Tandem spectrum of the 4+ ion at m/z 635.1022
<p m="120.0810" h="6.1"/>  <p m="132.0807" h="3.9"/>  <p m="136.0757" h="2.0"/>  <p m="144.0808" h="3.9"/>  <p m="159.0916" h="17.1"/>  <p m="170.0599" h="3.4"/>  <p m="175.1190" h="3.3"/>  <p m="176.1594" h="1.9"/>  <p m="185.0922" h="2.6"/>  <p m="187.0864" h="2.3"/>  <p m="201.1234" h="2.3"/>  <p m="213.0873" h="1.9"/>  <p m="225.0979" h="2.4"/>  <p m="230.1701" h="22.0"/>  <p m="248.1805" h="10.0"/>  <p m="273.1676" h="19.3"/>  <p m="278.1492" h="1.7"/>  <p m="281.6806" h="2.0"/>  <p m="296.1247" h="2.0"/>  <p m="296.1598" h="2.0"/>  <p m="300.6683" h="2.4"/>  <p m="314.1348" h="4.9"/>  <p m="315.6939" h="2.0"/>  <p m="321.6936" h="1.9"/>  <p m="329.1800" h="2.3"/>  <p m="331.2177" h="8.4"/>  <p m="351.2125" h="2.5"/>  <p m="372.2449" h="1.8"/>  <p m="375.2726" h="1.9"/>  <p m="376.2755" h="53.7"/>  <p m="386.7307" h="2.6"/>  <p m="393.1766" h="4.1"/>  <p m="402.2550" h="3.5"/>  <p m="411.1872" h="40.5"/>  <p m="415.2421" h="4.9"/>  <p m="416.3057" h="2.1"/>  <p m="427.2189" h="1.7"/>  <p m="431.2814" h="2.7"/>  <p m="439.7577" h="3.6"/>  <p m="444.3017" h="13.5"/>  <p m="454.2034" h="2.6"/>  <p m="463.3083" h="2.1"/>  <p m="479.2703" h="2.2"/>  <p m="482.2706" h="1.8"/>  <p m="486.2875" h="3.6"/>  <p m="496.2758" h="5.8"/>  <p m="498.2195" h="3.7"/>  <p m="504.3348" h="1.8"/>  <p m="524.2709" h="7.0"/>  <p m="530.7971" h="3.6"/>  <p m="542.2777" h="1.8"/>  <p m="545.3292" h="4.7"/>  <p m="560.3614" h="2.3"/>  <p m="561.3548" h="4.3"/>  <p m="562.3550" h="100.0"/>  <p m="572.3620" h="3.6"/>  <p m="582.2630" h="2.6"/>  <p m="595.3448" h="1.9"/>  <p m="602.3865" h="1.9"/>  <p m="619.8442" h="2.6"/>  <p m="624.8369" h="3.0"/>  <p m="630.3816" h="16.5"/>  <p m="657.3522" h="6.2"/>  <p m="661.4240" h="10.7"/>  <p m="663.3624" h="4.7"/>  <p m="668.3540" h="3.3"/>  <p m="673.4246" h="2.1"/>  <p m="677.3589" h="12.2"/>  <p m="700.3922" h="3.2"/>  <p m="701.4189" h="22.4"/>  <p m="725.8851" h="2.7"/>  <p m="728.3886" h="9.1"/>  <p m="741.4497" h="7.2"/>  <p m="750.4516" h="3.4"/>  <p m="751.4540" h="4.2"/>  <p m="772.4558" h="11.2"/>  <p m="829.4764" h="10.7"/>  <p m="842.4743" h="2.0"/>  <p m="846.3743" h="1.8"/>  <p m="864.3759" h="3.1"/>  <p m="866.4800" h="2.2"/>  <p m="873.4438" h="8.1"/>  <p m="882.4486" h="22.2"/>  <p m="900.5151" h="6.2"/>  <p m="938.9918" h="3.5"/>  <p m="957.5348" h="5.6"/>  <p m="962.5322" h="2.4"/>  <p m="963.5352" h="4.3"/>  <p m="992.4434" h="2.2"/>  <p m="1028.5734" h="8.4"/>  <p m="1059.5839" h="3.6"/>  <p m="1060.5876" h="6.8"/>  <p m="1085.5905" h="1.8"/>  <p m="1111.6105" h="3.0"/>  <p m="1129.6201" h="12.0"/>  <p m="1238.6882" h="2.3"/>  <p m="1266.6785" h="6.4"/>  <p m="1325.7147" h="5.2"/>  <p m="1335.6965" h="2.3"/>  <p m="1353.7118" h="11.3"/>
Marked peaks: {"562.3550": "y(2)", "376.2755": "y(1)", "411.1872": "internal-PPTD", "701.4189": "b(4)", "882.4486": "b(16)++", "230.1701": "tag ion", "273.1676": "y(2)-NH3++", "159.0916": "immonium W", "630.3816": "b(3)", "444.3017": "b(2)", "677.3589": "b(12)++", "1129.6201": "b(10)", "1353.7118": "b(12)", "772.4558": "b(5)", "829.4764": "b(6)", "661.4240": "y(3)", "331.2177": "b(1)", "1028.5734": "b(9)", "873.4438": "b(16)-H2O++", "524.2709": "internal-PPTDL", "1266.6785": "b(11)", "900.5151": "b(7)", "957.5348": "b(8)", "1325.7147": "a(12)", "314.1348": "internal-PTD", "545.3292": "y(2)-NH3", "938.9918": "b(17)++", "668.3540": "b(12)-H2O++", "1111.6105": "b(10)-H2O", "624.8369": "b(11)-H2O++", "725.8851": "b(13)++", "185.0922": "internal-SP", "225.0979": "internal-HS", "1335.6965": "b(12)-H2O", "1238.6882": "a(11)", "416.3057": "a(2)", "673.4246": "a(4)", "296.1598": "internal-PPT", "281.6806": "y(2)++", "296.1247": "internal-PTD-H2O", "602.3865": "a(3)", "427.2189": "internal-PTDL", "278.1492": "internal-PPT-H2O"}
Assignment: [TMT6plex]-TIWAAGAGATHSPPTDLVWK[TMT6plex] (99%)
Modified residues: a TMT 6/10/11-plex tag on the N-terminus and a TMT 6/10/11-plex tag on K20; Theoretical neutral mass: 2536.3844 Da; Mass error: -1.8 ppm; Cleavages seen: 17 of 19; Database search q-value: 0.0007; Neutral mass: 2536.380 Da; Specificity: one end was not made by the enzyme

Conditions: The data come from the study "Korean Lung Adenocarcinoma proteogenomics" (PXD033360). Sample origin: Homo sapiens. Recorded for this sample: material: lung tissue; clinical group: never-smoker lung adenocarcinoma without EGFR or ALK alteration; extract: tryptic peptides, high-pH reversed-phase fraction, global proteome; fraction: 19. Digestion was done with trypsin. Acquired on Q Exactive with HCD.